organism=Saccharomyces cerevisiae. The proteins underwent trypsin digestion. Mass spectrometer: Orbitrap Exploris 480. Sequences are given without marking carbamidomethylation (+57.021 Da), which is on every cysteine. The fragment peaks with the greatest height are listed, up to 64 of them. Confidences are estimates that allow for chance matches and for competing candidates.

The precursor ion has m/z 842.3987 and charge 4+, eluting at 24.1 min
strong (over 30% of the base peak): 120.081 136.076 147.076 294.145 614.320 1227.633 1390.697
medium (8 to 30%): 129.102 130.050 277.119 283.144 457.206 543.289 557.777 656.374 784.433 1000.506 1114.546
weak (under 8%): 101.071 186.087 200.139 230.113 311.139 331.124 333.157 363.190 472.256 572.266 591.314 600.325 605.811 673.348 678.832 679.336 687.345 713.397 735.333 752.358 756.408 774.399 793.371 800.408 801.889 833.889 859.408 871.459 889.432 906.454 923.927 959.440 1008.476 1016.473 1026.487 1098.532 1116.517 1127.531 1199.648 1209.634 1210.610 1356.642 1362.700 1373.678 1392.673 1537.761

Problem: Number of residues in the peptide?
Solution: Length: 31 residues.

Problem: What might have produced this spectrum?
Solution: SDKLFSDITQEANAEDVFTQTHDGPSGLSEK, probability 99%

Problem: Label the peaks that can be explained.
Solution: {"120.081": "immonium F", "129.102": "y1-H2O", "774.399": "y8", "793.371": "b7", "923.927": "y17++", "101.071": "immonium Q", "859.408": "y16++", "752.358": "y14++", "959.440": "y18++", "591.314": "b5", "906.454": "b8", "1026.487": "y10", "1116.517": "y21++", "1016.473": "y19++", "1356.642": "y13", "363.190": "y3", "1127.531": "y11", "889.432": "y9", "801.889": "y15++", "1008.476": "y10-H2O", "679.336": "y13++ isotope", "678.832": "y13++"}

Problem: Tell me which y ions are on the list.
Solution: y3, y8, y9, y10, y11, y13, y14, y15, y16, y17, y18, y19 and y21.